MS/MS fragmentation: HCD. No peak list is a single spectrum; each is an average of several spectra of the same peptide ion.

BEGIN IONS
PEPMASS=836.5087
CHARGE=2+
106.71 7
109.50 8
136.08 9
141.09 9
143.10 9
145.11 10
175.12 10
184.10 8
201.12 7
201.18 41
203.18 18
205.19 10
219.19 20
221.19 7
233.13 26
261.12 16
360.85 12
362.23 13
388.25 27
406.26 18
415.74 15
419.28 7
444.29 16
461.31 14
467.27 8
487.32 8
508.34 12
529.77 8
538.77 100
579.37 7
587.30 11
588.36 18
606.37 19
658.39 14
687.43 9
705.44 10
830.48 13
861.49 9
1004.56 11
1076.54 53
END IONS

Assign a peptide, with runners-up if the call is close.
(+304.21)-TVTVSSLTAGK(+304.21)
Match probability: 99%

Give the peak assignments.
- 508.34: y2+
- 579.37: y3+
- 406.26: b1+
- 606.37: b3+
- 705.44: b4+
- 388.25: y5-H2O++
- 487.32: b2-H2O+
- 588.36: b3-H2O+
- 687.43: b4-H2O+
- 861.49: b6-H2O+

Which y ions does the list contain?
y2 and y3.

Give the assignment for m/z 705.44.
m/z 705.44 is b4+: the first 4 residues (TVTV), charge 1+.

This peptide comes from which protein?
Peroxiredoxin-2E, chloroplastic (PRXIIE, Q949U7), residues 96 to 106.

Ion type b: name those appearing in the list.
b1, b3 and b4.